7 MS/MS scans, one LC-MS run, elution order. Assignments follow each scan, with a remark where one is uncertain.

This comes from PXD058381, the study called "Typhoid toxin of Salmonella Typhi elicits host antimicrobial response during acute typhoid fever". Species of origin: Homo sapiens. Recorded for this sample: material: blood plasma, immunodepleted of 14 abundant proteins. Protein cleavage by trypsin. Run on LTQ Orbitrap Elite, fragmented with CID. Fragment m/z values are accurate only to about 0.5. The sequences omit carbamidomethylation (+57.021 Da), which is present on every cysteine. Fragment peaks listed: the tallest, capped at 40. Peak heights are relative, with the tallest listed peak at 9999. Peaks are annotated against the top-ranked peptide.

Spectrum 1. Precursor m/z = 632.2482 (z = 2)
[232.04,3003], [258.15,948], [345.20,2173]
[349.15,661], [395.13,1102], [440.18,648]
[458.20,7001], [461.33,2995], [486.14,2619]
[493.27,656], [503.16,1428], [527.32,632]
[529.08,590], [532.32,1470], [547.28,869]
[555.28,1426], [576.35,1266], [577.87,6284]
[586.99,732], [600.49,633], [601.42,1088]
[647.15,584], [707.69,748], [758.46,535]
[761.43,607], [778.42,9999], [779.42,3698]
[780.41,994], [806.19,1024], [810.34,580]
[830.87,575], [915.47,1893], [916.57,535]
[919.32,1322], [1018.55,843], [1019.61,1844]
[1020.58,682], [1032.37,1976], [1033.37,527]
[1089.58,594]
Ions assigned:
y2 232.04
y3 345.20
y6 778.42
y7 915.47
b2 349.15
b3 486.14
b5 806.19
b6 919.32
b7 1032.37
b8 1089.58
y5-17 601.42
y6-17 761.43
y6 iso1 779.42
y7 iso1 916.57
b7 iso1 1033.37
Top candidate: [+27.9949]-CCHCCLLGR (confidence 90%)
Share of listed intensity explained: 47%; Cleavages seen: 6 of 8; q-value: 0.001

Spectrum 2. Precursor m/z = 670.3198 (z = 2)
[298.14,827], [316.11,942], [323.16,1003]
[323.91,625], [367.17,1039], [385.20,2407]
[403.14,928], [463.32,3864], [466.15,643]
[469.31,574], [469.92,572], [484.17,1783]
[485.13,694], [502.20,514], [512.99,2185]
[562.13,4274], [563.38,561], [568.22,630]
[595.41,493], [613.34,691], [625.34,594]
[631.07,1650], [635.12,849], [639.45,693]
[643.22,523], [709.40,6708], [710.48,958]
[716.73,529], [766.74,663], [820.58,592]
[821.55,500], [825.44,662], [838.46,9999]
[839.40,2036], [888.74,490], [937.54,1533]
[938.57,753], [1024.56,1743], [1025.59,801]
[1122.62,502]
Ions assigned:
y3 463.32
y4 562.13
y5 709.40
y6 838.46
y7 937.54
y7(2+) 469.31
y8 1024.56
y8(2+) 512.99
b3 316.11
b4 403.14
b5 502.20
b3-18 298.14
b4-18 385.20
b5-18 484.17
b6-18 613.34
b5-18 iso1 485.13
y5 iso1 710.48
y6 iso1 839.40
y7 iso1 938.57
y8 iso1 1025.59
Top candidate: [+27.9949]-TGESVEFVCKR (confidence 85%)
Share of listed intensity explained: 76%; Cleavages seen: 6 of 10; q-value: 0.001

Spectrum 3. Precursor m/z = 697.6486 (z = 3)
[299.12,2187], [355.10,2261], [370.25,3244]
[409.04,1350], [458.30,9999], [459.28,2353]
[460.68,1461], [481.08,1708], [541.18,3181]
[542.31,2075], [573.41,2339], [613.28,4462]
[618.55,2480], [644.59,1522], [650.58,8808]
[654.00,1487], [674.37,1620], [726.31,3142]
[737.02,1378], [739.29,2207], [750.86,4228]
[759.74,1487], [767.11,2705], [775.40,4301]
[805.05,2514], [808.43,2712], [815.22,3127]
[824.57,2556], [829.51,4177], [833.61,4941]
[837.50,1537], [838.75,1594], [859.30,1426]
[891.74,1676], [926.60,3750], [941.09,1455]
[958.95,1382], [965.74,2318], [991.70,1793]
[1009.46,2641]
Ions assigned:
y4 458.30
y5 573.41
y6 674.37
y7 775.40
y14(2+) 833.61
y16(2+) 926.60
y17(3+) 650.58
b3 355.10
b5 541.18
b7 726.31
b9 1009.46
b13(2+) 759.74
b17(2+) 958.95
y14-18(2+) 824.57
b4-17 409.04
b13-18(2+) 750.86
b14-18(2+) 808.43
y4 iso1 459.28
Top candidate: [+27.9949]-NPDADKGPWCFTTDPSVR (confidence 85%)
Share of listed intensity explained: 57%; Cleavages seen: 12 of 17; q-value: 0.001

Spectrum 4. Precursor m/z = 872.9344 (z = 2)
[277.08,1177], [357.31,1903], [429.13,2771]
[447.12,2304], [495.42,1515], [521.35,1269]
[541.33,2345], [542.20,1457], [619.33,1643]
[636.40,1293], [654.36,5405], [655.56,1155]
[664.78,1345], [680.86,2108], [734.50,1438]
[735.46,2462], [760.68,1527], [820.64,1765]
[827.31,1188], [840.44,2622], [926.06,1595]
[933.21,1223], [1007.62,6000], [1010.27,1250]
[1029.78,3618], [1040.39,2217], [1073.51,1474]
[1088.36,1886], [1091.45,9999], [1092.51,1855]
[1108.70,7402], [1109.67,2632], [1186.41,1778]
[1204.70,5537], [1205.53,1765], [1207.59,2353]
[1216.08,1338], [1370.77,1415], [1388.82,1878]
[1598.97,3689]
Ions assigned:
y3 357.31
y5 541.33
y6 654.36
y9 1007.62
y10 1108.70
y11 1207.59
b2 277.08
b9 1091.45
b10 1204.70
b12 1388.82
b14 1598.97
y6-18 636.40
y9-18(2+) 495.42
b5-18 619.33
b9-18 1073.51
b12-18 1370.77
y6 iso1 655.56
b9 iso1 1092.51
y10 iso1 1109.67
b10 iso1 1205.53
Top candidate: [+27.9949]-FTCTVTHTDLPSPLK (confidence 80%); alternatively FT[+27.9949]CTVTHTDLPSPLK (confidence 5%)

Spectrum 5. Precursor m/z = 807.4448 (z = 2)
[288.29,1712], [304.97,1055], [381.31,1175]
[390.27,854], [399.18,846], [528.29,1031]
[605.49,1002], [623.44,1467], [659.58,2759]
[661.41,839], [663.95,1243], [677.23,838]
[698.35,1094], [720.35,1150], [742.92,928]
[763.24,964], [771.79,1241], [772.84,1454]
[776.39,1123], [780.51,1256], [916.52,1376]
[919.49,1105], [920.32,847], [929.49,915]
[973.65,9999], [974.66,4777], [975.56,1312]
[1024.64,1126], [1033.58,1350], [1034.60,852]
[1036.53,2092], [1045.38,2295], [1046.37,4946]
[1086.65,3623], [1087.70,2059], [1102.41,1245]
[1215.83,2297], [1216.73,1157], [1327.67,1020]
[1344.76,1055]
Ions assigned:
y2 288.29
y5 659.58
y7 916.52
y8 973.65
y9 1086.65
y10 1215.83
y11 1344.76
b3 399.18
b4 528.29
b6 698.35
y11-17 1327.67
b3-18 381.31
b5-18 623.44
b11(2+) or y11-18(2+) 663.95
y8 iso1 974.66
y9 iso1 1087.70
y10 iso1 1216.73
Top candidate: [+27.9949]-LKEEIGKELEELR (confidence 85%)
Share of listed intensity explained: 56%; Cleavages seen: 7 of 12; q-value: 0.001

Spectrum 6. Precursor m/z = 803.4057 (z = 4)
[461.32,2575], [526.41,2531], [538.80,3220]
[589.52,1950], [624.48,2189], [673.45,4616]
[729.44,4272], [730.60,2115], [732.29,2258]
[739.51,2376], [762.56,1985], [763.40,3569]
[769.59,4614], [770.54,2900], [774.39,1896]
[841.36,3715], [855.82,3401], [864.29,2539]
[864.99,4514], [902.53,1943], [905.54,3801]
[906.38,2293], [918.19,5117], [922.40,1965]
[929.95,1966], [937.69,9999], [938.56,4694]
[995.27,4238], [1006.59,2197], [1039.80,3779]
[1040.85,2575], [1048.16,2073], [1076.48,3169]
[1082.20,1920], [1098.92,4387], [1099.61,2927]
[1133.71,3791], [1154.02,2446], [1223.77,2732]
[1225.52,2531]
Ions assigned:
y4 461.32
y6 673.45
y7 774.39
y8 937.69
y10 1133.71
y13(2+) 739.51
y20(2+) 1154.02
y20(3+) 769.59
b4 526.41
b7 905.54
b9 1076.48
b10 1223.77
b15(2+) 918.19
b17(2+) 1039.80
b7 iso1 906.38
y8 iso1 938.56
Top candidate: [+27.9949]-RMPITYDNGFLFIHTDKPVYTPDQSVK (confidence 30%)

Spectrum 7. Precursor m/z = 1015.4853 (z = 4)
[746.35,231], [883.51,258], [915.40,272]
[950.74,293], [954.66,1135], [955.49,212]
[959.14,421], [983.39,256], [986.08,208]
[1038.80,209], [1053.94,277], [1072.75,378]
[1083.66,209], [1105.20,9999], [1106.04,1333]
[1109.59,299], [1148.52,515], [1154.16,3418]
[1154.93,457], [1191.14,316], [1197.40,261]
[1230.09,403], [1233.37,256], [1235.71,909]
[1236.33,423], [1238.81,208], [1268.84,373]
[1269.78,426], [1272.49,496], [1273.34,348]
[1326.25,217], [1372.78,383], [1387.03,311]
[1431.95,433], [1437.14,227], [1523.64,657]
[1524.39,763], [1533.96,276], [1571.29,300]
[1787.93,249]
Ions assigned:
y11 1238.81
y25(2+) 1431.95
y25(3+) 954.66
y27(2+) 1523.64
y30(3+) 1105.20
y31(3+) 1154.16
y33(3+) 1235.71
b6 746.35
b8-17 883.51
Top candidate: LLQDEFPGIPSPLDAAVECHRGECQ[+0.9840]AEGVLFFQGDR (confidence 30%); alternatively LLQDEFPGIPSPLDAAVECHRGECQAEGVLFFQ[+0.9840]GDR (confidence 20%); alternatively LLQDEFPGIPSPLDAAVECHRGECQAEGVLFFQGDR at M+1 (confidence 20%); alternatively LLQDEFPGIPSPLDAAVECHR[+0.9840]GECQAEGVLFFQGDR (confidence 15%)